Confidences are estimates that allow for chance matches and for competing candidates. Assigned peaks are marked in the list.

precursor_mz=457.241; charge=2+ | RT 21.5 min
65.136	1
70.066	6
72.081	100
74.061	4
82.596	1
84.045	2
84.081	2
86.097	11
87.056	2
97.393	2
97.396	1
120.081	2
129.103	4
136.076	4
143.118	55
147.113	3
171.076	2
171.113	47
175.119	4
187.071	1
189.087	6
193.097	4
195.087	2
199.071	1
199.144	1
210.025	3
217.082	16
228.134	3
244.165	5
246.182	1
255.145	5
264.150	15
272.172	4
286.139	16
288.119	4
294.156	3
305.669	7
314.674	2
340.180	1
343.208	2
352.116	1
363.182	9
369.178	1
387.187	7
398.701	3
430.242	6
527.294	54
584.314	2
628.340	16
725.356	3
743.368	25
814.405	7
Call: none found

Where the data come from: The biological source of the sample is Porites lobata. Recorded for this sample: material: coral fragment; extract: host S9 post-mitochondrial protein fraction, tryptic digest. The proteins underwent trypsin digestion. Spectra from Q Exactive, fragmentation method HCD.